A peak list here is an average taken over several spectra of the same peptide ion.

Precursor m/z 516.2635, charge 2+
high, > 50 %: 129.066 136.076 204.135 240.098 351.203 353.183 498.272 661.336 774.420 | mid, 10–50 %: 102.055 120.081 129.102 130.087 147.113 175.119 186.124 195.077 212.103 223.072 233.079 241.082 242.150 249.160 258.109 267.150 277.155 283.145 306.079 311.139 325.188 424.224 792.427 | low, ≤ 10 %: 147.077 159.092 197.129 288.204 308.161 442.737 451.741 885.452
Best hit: EQLYFFGK, 0.99
Formula: C51H70N10O13
Calculated mass: 1030.5124 Da
Bonds covered: 7 of 7
Protein match: Ferroxidase HEPHL1 (HEPHL1, Q6MZM0)
Taxon: Homo sapiens
Ion assignments: 102.055 [a1] | 120.081 [immonium F] | 129.102 [y1-H2O] | 130.087 [y1-NH3] | 136.076 [immonium Y] | 147.113 [y1] | 186.124 [y2-H2O] | 204.135 [y2] | 240.098 [b2-H2O] | 241.082 [b2-NH3] | 242.150 [internal QL] | 249.160 [internal LY-CO] | 258.109 [b2] | 277.155 [internal LY] | 283.145 [internal YF-CO] | 311.139 [internal YF] | 351.203 [y3] | 353.183 [b3-H2O] | 424.224 [internal LYF] | 451.741 [y7++] | 498.272 [y4] | 661.336 [y5] | 774.420 [y6] | 885.452 [y7-NH3]

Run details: organism=Homo sapiens. Dissociation method: HCD.